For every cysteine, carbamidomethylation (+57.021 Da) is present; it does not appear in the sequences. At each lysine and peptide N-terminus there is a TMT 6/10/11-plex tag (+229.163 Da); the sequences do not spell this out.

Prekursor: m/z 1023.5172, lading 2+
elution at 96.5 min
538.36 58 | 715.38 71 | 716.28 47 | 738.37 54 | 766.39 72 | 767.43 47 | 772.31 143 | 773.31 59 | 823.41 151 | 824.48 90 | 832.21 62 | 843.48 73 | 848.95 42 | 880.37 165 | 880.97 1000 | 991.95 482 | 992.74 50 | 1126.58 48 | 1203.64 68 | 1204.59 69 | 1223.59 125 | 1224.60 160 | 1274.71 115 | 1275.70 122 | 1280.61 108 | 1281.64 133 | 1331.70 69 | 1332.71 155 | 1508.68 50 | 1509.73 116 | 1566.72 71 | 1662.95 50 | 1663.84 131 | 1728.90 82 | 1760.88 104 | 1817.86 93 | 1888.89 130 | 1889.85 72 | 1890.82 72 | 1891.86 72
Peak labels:
715.38	y7+
772.31	y8+
843.48	y9+
1126.58	y12+
1223.59	y13+
1280.61	y14+
1508.68	y16+
1662.95	y18+
880.37	y19++
538.36	b4+
766.39	b6+
823.41	b7+
1203.64	b11+
1274.71	b12+
1331.70	b13+
738.37	a6+
773.31	y8+ isotope
824.48	b7+ isotope
Hits:
- GPPGPMGPP[Oxidation]GLAGPP[Oxidation]GESGR - very low, 35%
Measured neutral mass: 2045.020 Da

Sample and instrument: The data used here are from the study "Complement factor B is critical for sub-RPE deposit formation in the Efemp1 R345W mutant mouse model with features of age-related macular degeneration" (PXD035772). Sample: Mus musculus. enzyme=trypsin. MS2 spectra: CID, acquired on Orbitrap Fusion Lumos. The fragment scans are low resolution (about ±0.5 m/z).